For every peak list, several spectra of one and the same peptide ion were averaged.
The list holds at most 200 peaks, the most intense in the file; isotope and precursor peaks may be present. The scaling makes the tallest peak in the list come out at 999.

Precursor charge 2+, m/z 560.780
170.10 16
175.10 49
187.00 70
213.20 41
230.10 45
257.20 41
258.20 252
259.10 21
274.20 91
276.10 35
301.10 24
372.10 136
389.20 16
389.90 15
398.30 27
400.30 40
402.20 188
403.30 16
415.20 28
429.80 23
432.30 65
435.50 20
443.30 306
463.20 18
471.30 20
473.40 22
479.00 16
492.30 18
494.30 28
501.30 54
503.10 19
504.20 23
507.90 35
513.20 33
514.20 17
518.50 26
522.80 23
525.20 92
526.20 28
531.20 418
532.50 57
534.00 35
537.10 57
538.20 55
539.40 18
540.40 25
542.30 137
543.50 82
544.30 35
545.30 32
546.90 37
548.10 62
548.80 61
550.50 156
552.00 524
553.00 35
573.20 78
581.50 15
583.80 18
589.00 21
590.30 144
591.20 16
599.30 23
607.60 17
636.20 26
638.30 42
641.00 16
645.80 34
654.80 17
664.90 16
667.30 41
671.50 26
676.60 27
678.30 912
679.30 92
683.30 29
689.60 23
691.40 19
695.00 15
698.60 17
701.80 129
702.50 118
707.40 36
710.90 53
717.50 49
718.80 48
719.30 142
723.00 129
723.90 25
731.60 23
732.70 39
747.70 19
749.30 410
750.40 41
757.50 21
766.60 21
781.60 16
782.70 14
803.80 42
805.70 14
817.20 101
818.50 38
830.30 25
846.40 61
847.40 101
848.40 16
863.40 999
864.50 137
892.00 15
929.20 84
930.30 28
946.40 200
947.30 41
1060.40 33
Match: AWNAFEQVR
Posterior probability: 0.99
Close rivals: nothing close
Calculated monoisotopic mass: 1119.5461 Da; Source protein: Probable glutamine--fructose-6-phosphate aminotransferase [isomerizing] (SPBC12C2.11, Q09740)
Labelled peaks:
175.10	y1
230.10	a2
258.20	b2
274.20	y2
372.10	b3
402.20	y3
403.30	y3 M+1
415.20	a4
443.30	b4
513.20	y4-H2O
525.20	y8^2+
531.20	y4
552.00	precursor-H2O^2+
573.20	b5-NH3
590.30	b5
591.20	b5 M+1
678.30	y5
679.30	y5 M+1
719.30	b6
749.30	y6
750.40	y6 M+1
830.30	b7-NH3
846.40	y7-NH3
847.40	b7
848.40	b7 M+1
863.40	y7
864.50	y7 M+1
946.40	b8
947.30	b8 M+1

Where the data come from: organism=Schizosaccharomyces pombe. The data were collected using CID fragmentation. Fragment m/z values are accurate only to about 0.5.